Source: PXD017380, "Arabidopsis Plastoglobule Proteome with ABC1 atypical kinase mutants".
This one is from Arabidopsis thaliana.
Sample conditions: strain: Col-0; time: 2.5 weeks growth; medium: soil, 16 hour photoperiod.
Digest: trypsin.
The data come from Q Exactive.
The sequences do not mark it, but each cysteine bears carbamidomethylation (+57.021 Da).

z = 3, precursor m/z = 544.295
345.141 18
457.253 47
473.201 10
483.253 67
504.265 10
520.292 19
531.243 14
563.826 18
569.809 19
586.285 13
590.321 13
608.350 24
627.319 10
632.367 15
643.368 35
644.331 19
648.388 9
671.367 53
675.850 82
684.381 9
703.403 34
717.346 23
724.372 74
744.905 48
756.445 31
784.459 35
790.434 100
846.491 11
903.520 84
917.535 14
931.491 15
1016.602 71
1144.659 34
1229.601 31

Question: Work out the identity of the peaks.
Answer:
790.434 → y7
903.520 → y8
1016.602 → y9
744.905 → y14 2+
1144.659 → y10
703.403 → y6
608.350 → y11 2+
345.141 → b4
563.826 → y10-H2O 2+
632.367 → y5
504.265 → y4

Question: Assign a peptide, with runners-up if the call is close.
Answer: AASDAAQLISAKEDIK - 99%

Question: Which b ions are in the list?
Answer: b4.

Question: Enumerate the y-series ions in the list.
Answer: y4, y5, y6, y7, y8, y9, y10, y11 and y14.

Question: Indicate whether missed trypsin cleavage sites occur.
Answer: Yes; the enzyme missed 1, after K12.